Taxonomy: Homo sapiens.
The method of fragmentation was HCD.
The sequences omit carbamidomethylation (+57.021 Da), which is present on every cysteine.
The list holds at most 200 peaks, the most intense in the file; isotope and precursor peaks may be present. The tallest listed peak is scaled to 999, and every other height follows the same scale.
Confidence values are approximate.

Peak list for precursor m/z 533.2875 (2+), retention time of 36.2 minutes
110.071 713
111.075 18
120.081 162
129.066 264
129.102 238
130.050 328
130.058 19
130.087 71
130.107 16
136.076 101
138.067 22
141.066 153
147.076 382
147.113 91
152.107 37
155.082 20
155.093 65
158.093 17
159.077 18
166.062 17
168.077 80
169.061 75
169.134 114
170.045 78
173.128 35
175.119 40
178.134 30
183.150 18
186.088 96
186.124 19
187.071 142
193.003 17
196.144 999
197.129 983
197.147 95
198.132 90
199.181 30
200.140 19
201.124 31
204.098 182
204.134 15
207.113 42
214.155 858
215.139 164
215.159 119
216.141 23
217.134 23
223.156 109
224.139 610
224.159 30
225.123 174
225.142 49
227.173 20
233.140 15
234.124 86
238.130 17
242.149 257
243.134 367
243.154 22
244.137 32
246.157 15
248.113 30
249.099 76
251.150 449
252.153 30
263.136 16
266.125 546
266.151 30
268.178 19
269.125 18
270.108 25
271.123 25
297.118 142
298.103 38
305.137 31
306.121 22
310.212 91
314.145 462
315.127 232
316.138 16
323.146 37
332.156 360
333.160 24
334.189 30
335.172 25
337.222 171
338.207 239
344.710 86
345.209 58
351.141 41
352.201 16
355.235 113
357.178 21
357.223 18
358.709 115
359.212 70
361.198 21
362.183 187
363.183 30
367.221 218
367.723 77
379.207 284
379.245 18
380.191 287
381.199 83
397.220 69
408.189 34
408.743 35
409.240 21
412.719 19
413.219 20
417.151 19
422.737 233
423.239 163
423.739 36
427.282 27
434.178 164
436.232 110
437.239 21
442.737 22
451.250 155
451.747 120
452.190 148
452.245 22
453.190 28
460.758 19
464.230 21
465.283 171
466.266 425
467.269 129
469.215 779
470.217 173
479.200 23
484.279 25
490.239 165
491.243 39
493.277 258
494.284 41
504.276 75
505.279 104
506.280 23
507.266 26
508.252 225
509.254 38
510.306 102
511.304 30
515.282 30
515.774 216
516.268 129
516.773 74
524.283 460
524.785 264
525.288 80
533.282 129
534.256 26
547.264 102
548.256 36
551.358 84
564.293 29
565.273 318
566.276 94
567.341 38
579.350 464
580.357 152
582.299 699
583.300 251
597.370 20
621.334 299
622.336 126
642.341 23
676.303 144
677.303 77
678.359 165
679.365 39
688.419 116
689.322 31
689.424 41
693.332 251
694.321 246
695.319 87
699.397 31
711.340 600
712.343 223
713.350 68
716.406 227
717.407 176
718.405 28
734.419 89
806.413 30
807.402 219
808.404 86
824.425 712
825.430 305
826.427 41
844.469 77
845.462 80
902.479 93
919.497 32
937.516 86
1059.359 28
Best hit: QLLELHQGQ [almost certain]
Chemical formula: C46H76N14O15
Calculated monoisotopic mass: 1064.5615 Da
Intensity explained: 68%
Cleavages seen: 8 of 8
From protein: Geranylgeranyl pyrophosphate synthase (GGPS1, O95749)
Protein's organism: Homo sapiens
Precursor neutral mass: 1064.560 Da
Peaks accounted for:
y1: 147.076
y2: 204.098
y3: 332.156
y4: 469.215
y5: 582.299
y6: 711.340
y7: 824.425
y7++: 412.719
y8: 937.516
b2: 242.149
b3: 355.235
b4: 484.279
b6: 734.419
b8: 919.497
y1-H2O: 129.066
y1-NH3: 130.050
y2-H2O: 186.088
y2-NH3: 187.071
y3-H2O: 314.145
y3-NH3: 315.127
y4-NH3: 452.190
y5-NH3: 565.273
y6-H2O: 693.332
y6-NH3: 694.321
y7-H2O: 806.413
y7-NH3: 807.402
b2-H2O: 224.139
b2-NH3: 225.123
b3-H2O: 337.222
b3-NH3: 338.207
b4-H2O: 466.266
b5-H2O: 579.350
b6-H2O: 716.406
b6-H2O++: 358.709
b7-H2O: 844.469
b7-H2O++: 422.737
b8-NH3: 902.479
b8-H2O++: 451.250
a2: 214.155
precursor-H2O++: 524.283
internal LE-CO: 215.139
internal LH-CO: 223.156
internal HQ-CO: 238.130
internal LE: 243.134
internal LH: 251.150
internal HQ: 266.125
internal HQG: 323.146
internal ELH-H2O: 362.183
internal LHQ: 379.207
internal ELH: 380.191
internal LHQG: 436.232
internal LELH: 493.277
internal ELHQ: 508.252
immonium H: 110.071
immonium H 13C: 111.075
a2 13C: 215.159
internal LE-CO 13C: 216.141
internal LH-CO 13C: 224.159
b2-H2O 13C: 225.142
b2 13C: 243.154
internal LE 13C: 244.137
internal LH 13C: 252.153
y3 13C: 333.160
b6-H2O++ 13C: 359.212
internal ELH-H2O 13C: 363.183
b7-H2O++ 13C: 423.239
b7-H2O++ 13C2: 423.739
internal LHQG 13C: 437.239
b8-H2O++ 13C: 451.747
b8-H2O++ 13C2: 452.245
y4-NH3 13C: 453.190
b4-H2O 13C: 467.269
y4 13C: 470.217
internal LELH 13C: 494.284
internal ELHQ 13C: 509.254
precursor-H2O++ 13C: 524.785
precursor-H2O++ 13C2: 525.288
y5-NH3 13C: 566.276
b5-H2O 13C: 580.357
y5 13C: 583.300
y6-NH3 13C: 695.319
y6 13C: 712.343
y6 13C2: 713.350
b6-H2O 13C: 717.407
b6-H2O 13C2: 718.405
y7-NH3 13C: 808.404
y7 13C: 825.430
y7 13C2: 826.427